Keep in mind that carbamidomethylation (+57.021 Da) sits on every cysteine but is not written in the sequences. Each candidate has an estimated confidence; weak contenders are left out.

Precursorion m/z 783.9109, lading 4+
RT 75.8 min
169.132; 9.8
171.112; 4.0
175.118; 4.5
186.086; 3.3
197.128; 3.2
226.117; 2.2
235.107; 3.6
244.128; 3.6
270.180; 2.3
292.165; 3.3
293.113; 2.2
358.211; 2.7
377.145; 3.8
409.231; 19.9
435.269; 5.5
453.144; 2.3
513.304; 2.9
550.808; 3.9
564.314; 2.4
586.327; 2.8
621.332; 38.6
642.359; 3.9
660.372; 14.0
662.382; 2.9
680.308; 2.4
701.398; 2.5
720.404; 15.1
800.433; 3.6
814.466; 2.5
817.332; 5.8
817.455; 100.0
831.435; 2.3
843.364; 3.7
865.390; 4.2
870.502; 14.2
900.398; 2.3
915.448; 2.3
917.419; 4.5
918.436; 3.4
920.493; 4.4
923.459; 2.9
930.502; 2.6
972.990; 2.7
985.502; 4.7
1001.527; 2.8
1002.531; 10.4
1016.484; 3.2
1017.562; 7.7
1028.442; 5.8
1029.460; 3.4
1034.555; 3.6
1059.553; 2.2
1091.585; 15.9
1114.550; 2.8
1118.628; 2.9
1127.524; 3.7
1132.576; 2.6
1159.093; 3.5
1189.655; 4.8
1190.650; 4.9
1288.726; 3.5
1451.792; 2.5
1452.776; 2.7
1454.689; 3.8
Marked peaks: y1 175.118, y3 435.269, y4 564.314, y5 621.332, y6 720.404, y7 817.455, y7 2+ 409.231, y9 1002.531, y12 1454.689, b2 171.112, b3 270.180, b5 513.304, b6 660.372, b8 870.502, b9 1017.562, b10 1118.628, b11 1189.655, b12 1288.726, b13 1451.792, b17 2+ 1001.527, y7-NH3 800.433, y9-NH3 985.502, y10-NH3 1114.550, b6-H2O 642.359, b10-H2O 2+ 550.808, b11-H2O 2+ 586.327, int. PV-CO 169.132, int. GQ 186.086, int. PV 197.128, int. QP 226.117, int. DK 244.128, int. YK 292.165, int. YE 293.113, int. FPL 358.211, int. CYE 453.144
Top candidate: GLVDKFPLFTAVYKVCYEGQPVGEFIR
Probability: 99%
PTMs: only the fixed ones
Monoisotopic mass: 3131.6154 Da
Precursor error: -0.3 ppm
Backbone bonds with an ion: 19 of 26
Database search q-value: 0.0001
Protein match: Glycerol-3-phosphate dehydrogenase [NAD(+)], cytoplasmic (Gpd1, P13707)
Taxon: Mus musculus
Neutral mass: 3131.614 Da
Probably co-isolated: DFNVGGYIQAVLDR/2 at m/z 783.90, with b3 377.145, y9 1034.555, y10 1091.585, y11 1190.650

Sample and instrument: The biological source of the sample is Mus musculus. The sample: material: tibialis anterior muscle (pooled); extract: diGly (K-ε-GG) ubiquitin remnant peptide enrichment. Digestion was done with trypsin. The instrument was Orbitrap Fusion Lumos, and the fragmentation method was HCD.